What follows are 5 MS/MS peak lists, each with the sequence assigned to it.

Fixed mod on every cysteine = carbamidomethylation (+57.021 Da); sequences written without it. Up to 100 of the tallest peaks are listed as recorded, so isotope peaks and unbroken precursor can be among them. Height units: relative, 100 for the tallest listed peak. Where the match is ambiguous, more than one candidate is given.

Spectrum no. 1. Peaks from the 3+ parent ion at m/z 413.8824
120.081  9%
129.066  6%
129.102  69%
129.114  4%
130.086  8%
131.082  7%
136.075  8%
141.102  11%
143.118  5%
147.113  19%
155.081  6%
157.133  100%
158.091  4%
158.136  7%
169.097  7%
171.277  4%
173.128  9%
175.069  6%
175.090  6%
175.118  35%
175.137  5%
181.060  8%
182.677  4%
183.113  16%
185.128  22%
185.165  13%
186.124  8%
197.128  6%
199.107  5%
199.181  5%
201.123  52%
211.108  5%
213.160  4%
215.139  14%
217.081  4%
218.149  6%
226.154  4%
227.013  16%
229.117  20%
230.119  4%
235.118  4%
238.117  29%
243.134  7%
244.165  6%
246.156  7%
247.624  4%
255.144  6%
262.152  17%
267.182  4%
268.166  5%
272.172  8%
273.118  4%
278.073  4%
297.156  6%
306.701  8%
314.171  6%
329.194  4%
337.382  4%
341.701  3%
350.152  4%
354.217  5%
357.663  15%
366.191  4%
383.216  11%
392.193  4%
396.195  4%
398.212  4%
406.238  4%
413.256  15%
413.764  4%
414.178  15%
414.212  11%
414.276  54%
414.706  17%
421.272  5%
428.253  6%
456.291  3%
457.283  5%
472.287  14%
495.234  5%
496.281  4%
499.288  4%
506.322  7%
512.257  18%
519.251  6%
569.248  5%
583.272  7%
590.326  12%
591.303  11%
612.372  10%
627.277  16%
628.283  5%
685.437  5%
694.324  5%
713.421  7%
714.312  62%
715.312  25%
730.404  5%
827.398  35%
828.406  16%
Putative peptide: AIEVLSDEHAR
P(correct): 99%
What each peak is: 175.118 y1 +R, 246.156 y2 +A, 383.216 y3 +H, 512.257 y4 +E, 627.277 y5 +D, 714.312 y6 +S, 357.663 y6 2+, 827.398 y7 +L, 185.128 b2 +AI, 314.171 b3 +E, 158.091 y1-NH3, 366.191 y3-NH3, 495.234 y4-NH3, 247.624 y4-H2O 2+, 519.251 y9-H2O 2+, 157.133 a2, 129.114 imm. R, 158.136 a2 13C, 628.283 y5 13C, 715.312 y6 13C, 828.406 y7 13C

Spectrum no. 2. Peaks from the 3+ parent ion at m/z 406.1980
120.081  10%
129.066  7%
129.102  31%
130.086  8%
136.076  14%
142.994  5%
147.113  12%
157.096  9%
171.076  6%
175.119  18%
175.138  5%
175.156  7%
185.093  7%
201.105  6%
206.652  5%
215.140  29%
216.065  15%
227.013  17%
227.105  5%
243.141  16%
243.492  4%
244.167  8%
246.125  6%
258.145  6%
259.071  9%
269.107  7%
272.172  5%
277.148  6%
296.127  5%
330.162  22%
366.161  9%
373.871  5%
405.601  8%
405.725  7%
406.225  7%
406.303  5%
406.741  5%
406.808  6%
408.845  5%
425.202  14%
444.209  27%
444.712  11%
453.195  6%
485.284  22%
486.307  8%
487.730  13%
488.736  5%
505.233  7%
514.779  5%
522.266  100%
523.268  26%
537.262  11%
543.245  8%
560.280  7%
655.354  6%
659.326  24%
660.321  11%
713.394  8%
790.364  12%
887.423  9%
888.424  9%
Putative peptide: IESPMHPYSR
P(correct): 99%
What each peak is: 175.119 y1 +R, 522.266 y4 +PYS, 659.326 y5 +H, 790.364 y6 +M, 887.423 y7 +P, 444.209 y7 2+, 487.730 y8 2+ +S, 330.162 b3 +IES, 543.245 y9-H2O 2+, 215.140 a2, 157.096 internal SP-CO, 185.093 internal SP, 269.107 internal MH, 366.161 internal PMH, 453.195 internal SPMH, 136.076 imm. Y, 444.712 y7 2+ 13C, 523.268 y4 13C, 888.424 y7 13C

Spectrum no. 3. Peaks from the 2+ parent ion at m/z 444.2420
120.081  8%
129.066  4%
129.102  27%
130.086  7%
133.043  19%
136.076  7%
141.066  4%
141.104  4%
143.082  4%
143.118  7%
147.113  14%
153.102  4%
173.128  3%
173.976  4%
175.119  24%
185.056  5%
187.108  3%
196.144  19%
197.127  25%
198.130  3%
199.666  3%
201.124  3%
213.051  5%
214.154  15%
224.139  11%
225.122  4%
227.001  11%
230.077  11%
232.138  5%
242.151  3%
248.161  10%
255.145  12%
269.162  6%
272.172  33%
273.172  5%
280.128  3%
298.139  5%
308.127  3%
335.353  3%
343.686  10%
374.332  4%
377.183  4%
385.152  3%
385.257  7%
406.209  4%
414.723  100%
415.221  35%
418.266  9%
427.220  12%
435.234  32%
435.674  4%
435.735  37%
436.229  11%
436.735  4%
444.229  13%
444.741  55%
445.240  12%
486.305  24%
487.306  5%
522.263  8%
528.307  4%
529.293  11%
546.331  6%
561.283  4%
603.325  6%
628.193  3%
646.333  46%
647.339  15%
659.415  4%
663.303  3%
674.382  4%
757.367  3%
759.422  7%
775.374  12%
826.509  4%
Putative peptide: QLCTIPR
P(correct): 99%
What each peak is: 175.119 y1 +R, 272.172 y2 +P, 385.257 y3 +I, 486.305 y4 +T, 646.333 y5 +C, 759.422 y6 +L, 242.151 b2 +QL, 255.145 y2-NH3, 224.139 b2-H2O, 225.122 b2-NH3, 385.152 b3-NH3, 214.154 a2, 435.234 prec-H2O 2+, 435.735 prec-NH3 2+, 133.043 imm. C(cam), 487.306 y4 13C, 647.339 y5 13C

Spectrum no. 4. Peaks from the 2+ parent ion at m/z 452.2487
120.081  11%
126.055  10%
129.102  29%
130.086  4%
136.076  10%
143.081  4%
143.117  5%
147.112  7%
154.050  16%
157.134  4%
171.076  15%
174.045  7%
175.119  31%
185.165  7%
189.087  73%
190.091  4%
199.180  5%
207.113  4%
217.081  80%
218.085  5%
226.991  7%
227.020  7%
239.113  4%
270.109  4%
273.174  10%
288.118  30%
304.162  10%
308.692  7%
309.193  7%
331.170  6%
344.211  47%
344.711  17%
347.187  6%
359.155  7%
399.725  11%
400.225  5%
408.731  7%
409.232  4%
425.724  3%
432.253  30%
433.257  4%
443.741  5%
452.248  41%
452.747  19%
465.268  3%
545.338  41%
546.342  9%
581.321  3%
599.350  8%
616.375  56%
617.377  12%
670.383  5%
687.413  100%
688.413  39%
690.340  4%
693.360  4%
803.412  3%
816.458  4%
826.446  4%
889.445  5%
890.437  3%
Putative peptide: TDAAIREK
P(correct): 98%
What each peak is: 147.112 y1 +K, 432.253 y3 +RE, 545.338 y4 +I, 273.174 y4 2+, 616.375 y5 +A, 308.692 y5 2+, 687.413 y6 +A, 344.211 y6 2+, 217.081 b2 +TD, 288.118 b3 +A, 359.155 b4 +A, 129.102 y1-H2O, 130.086 y1-NH3, 599.350 y5-NH3, 670.383 y6-NH3, 270.109 b3-H2O, 189.087 a2, 452.248 prec 2+, 143.081 internal AA, 190.091 a2 13C, 218.085 b2 13C, 344.711 y6 2+ 13C, 433.257 y3 13C, 452.747 prec 2+ 13C, 546.342 y4 13C, 617.377 y5 13C, 688.413 y6 13C

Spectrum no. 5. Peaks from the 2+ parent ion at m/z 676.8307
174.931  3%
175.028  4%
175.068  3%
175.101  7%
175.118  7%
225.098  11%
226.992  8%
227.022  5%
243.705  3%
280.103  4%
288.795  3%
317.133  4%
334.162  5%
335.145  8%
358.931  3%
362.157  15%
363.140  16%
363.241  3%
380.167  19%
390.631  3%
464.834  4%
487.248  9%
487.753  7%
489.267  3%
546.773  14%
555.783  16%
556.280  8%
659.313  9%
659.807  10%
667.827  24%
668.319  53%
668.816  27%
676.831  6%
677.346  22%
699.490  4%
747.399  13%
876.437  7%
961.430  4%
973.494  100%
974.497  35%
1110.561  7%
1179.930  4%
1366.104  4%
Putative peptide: QNHPESGEVTVR
P(correct): 90%
What each peak is: 175.118 y1 +R, 747.399 y7, 876.437 y8 +E, 973.494 y9 +P, 487.248 y9 2+, 1110.561 y10 +H, 555.783 y10 2+, 380.167 b3 +QNH, 546.773 y10-H2O 2+, 225.098 b2-H2O, 362.157 b3-H2O, 363.140 b3-NH3, 667.827 prec-H2O 2+, 668.319 prec-NH3 2+, 676.831 prec 2+, 487.753 y9 2+ 13C, 556.280 y10 2+ 13C, 668.816 prec-NH3 2+ 13C, 974.497 y9 13C

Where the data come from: The sample material stems from Homo sapiens. Conditions of this sample: treatment: bait: KAT6A-P300 fusion. The peptides come from proteins digested with trypsin. For these measurements the instrument was Orbitrap Exploris 480 and fragmentation was done by HCD.